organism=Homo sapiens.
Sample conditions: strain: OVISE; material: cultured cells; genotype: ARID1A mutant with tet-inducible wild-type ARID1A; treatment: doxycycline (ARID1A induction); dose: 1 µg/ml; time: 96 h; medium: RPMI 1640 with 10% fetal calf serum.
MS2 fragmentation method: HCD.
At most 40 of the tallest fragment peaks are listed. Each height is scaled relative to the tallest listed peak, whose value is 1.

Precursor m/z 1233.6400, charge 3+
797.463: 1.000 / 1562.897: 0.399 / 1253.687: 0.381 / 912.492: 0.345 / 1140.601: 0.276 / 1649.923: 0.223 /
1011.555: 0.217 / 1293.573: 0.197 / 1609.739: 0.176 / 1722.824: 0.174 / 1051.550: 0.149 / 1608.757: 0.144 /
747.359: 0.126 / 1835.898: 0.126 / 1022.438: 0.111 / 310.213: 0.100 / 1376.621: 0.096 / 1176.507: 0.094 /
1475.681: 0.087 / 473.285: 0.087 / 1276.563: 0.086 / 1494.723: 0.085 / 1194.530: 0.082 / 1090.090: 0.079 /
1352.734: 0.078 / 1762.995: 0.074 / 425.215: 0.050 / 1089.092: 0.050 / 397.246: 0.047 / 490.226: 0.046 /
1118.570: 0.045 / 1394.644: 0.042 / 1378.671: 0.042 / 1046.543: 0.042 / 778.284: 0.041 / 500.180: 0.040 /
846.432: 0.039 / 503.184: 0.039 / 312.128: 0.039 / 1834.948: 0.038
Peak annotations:
310.21 → internal-PLV
397.25 → internal-SPLV
473.29 → y4+
797.46 → y7+
912.49 → y8+
1011.56 → y9+
1022.44 → b13+
1140.60 → y10+
1176.51 → b15-H2O+
1194.53 → b15+
1253.69 → y11+
1293.57 → b16+
1352.73 → y12+
1376.62 → b17-H2O+
1394.64 → b17+
1475.68 → b18-H2O+
1562.90 → y14+
1608.76 → b19+
1649.92 → y15+
1763.00 → y16+
Plausible peptides:
1) GGGYGGASGMGGITAVTVN[Deamidated]QSLLSPLVLEVDPNIQAVR (tentative)
2) GGGYGGASGMGGITAVTVNQ[Deamidated]SLLSPLVLEVDPNIQAVR (speculative)
3) GGGYGGASGMGGITAVTVNQSLLSPLVLEVDPNIQAVR at M+1 (speculative)
Protein: Keratin, type II cytoskeletal 8 (KRT8, P05787)
Residues: 51-88
Organism: Homo sapiens
Observed mass: 3697.898 Da